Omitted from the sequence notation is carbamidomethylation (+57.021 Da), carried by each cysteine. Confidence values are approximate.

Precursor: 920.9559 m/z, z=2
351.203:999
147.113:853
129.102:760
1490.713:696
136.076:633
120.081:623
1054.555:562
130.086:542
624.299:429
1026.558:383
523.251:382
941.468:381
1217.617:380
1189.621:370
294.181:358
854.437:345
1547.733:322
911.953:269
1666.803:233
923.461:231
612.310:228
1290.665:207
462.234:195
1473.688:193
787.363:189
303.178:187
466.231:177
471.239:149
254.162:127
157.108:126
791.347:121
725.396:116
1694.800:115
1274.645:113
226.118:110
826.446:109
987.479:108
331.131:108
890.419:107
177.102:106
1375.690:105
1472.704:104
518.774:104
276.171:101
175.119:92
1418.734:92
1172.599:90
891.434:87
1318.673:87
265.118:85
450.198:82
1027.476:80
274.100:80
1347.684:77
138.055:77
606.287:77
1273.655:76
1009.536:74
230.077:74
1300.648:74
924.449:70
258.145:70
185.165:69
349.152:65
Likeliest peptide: RPAGTELESLYTGDGFK (0.99)
Mods: none | Molecular formula: C81H125N21O28 | Theoretical neutral mass: 1839.9003 Da | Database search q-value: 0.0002 | From protein: TldD/PmbA family protein (TDE_1292, Q73N63) | Position in protein: 283-299 | Taxon: Treponema denticola | Observed mass: 1839.897 Da
Peaks accounted for: 147.113 = y_1, 294.181 = y_2, 351.203 = y_3, 466.231 = y_4, 523.251 = y_5, 624.299 = y_6, 787.363 = y_7, 987.479 = y_9, 254.162 = b_2, 612.310 = b_6, 725.396 = b_7, 854.437 = b_8, 941.468 = b_9, 471.239 = b_9^2, 1054.555 = b_10, 1217.617 = b_11, 1318.673 = b_12, 1375.690 = b_13, 1490.713 = b_14, 1547.733 = b_15, 1694.800 = b_16, 129.102 = y_1-H2O, 130.086 = y_1-NH3, 276.171 = y_2-H2O, 606.287 = y_6-H2O, 1666.803 = y_16-H2O, 923.461 = b_9-H2O, 924.449 = b_9-NH3, 462.234 = b_9-H2O^2, 518.774 = b_10-H2O^2, 1300.648 = b_12-H2O, 1472.704 = b_14-H2O, 1473.688 = b_14-NH3, 826.446 = a_8, 1026.558 = a_10, 1189.621 = a_11, 1290.665 = a_12, 1347.684 = a_13, 911.953 = p-H2O^2, 226.118 = internal PAG, 230.077 = internal GDG, 265.118 = internal YT, 120.081 = imm F, 136.076 = imm Y

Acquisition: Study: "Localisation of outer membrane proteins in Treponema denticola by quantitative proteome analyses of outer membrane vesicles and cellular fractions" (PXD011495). Taxon: Treponema denticola ATCC 35405. The sample: strain: ATCC 35405. The proteins were cleaved with trypsin. Spectrometer: Q Exactive.